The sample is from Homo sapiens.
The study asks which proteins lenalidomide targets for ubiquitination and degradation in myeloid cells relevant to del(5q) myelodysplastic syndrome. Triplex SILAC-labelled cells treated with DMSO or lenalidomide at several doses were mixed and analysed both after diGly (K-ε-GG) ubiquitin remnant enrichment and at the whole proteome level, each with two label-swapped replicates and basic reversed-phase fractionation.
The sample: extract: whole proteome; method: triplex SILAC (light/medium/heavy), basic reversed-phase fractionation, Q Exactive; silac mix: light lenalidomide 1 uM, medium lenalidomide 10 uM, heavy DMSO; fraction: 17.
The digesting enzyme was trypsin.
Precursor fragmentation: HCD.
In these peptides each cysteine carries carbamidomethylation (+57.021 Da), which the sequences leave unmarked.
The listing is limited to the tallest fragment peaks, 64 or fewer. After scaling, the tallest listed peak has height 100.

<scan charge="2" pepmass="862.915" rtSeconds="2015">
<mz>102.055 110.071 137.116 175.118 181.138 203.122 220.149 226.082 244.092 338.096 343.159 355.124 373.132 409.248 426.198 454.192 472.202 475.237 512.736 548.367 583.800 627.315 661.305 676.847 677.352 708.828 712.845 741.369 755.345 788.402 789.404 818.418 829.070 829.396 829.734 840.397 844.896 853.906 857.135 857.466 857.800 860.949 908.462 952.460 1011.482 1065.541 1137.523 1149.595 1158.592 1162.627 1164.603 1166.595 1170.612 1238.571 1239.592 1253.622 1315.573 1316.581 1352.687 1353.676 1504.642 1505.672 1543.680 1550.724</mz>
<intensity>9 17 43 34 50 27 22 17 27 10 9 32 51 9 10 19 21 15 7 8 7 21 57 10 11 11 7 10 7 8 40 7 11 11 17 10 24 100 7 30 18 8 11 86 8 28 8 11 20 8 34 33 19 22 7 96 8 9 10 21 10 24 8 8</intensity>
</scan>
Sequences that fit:
- ENEVSTLYKGEYHR | 0.99
Modifications: none | Elemental formula: C75H113N21O26 | Share of listed intensity explained: 57% | Backbone bonds with an ion: 10 of 13 | Protein match: Mixed lineage kinase domain-like protein (MLKL, Q8NB16) | Protein positions: 211-224 | Species: Homo sapiens | Neutral mass: 1723.815 Da
Annotated peaks:
- a1, 102.055
- imm(H), 110.071
- y1, 175.118
- b2-H2O, 226.082
- b2, 244.092
- int. NEV, 343.159
- b3-H2O, 355.124
- b3, 373.132
- b4-H2O, 454.192
- b4, 472.202
- y3, 475.237
- y9^2, 583.800
- y10^2, 627.315
- y5, 661.305
- y11^2, 676.847
- y11^2 iso1, 677.352
- y12^2, 741.369
- b7-H2O, 755.345
- y6, 789.404
- p-H2O^2, 853.906
- y7, 952.460
- y8, 1065.541
- y9, 1166.595
- y10, 1253.622
- y11, 1352.687
- b13, 1550.724